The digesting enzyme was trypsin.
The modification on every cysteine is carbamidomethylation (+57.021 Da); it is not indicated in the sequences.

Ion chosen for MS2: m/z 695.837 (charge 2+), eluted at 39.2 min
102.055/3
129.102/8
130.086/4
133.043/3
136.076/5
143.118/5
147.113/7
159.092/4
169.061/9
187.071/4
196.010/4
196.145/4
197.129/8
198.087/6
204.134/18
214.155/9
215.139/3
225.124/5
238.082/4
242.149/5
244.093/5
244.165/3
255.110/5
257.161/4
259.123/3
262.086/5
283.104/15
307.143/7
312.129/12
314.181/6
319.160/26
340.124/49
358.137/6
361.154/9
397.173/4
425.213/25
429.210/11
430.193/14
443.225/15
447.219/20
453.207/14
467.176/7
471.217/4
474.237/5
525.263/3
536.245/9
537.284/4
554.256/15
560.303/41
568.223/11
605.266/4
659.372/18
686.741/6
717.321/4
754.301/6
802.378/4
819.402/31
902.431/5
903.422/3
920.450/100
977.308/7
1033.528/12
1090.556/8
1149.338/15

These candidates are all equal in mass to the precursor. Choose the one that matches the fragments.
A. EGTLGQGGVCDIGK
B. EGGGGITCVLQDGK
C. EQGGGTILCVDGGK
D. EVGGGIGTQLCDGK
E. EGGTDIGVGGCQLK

Result: B, EGGGGITCVLQDGK. Ion types: b and y; matched: 3 for A, 14 for B, 2 for C, 3 for D and 3 for E.

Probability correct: 99%
Peak identities:
147.113 → y1+
204.134 → y2+
319.160 → y3+
447.219 → y4+
560.303 → y5+
659.372 → y6+
819.402 → y7+
920.450 → y8+
1033.528 → y9+
1090.556 → y10+
187.071 → b2+
244.093 → b3+
358.137 → b5+
471.217 → b6+
129.102 → y1-H2O+
130.086 → y1-NH3+
429.210 → y4-H2O+
430.193 → y4-NH3+
802.378 → y7-NH3+
902.431 → y8-H2O+
903.422 → y8-NH3+
169.061 → b2-H2O+
283.104 → b4-H2O+
340.124 → b5-H2O+
453.207 → b6-H2O+
554.256 → b7-H2O+
102.055 → a1+
443.225 → a6+
197.129 → int. IT-H2O
214.155 → int. LQ-CO
215.139 → int. IT
242.149 → int. LQ
262.086 → int. TC
361.154 → int. TCV
474.237 → int. ITCV
133.043 → imm. C(cam)